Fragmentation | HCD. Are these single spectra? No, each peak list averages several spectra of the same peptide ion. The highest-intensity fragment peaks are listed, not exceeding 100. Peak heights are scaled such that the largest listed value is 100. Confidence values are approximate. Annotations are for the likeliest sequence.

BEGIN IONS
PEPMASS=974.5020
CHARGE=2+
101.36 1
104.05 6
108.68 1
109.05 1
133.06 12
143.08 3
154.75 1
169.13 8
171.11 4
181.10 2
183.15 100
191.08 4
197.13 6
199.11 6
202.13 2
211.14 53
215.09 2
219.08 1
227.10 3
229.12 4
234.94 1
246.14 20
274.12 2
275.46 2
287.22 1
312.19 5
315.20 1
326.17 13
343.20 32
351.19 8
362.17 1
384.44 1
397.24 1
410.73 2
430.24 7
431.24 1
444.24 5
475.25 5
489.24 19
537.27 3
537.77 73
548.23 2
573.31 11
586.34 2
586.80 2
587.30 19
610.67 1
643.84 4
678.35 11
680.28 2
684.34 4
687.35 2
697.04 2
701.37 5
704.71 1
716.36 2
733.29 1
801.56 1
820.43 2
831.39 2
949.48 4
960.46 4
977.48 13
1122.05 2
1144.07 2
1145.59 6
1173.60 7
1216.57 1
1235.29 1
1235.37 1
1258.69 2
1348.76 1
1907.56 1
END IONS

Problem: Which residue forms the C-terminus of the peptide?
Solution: Asparagine, N.

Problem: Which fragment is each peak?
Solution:
- 104.05: imm(M)
- 133.06: y1
- 169.13: int PV-CO
- 171.11: int TP-CO
- 181.10: int TP-H2O
- 183.15: int PL-CO
- 191.08: int SM-CO
- 197.13: int PV
- 199.11: int TP
- 202.13: b1
- 211.14: int PL
- 219.08: int SM
- 227.10: int EP
- 229.12: y2-NH3
- 246.14: y2
- 287.22: a2
- 312.19: int TPL
- 326.17: y3-NH3
- 343.20: y3
- 397.24: int PVLS
- 430.24: b3
- 431.24: int VLSM
- 444.24: y4
- 537.77: b8(2+)
- 586.34: b4
- 587.30: b9(2+)
- 643.84: b10(2+)
- 678.35: b11-H2O(2+)
- 684.34: b5-NH3
- 701.37: b5
- 949.48: a7
- 960.46: b7-NH3
- 977.48: b7
- 1145.59: a9
- 1173.60: b9

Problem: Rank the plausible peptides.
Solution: [iTRAQ4plex]-GIDRDFEPVLSMTPLN (confident, 99%)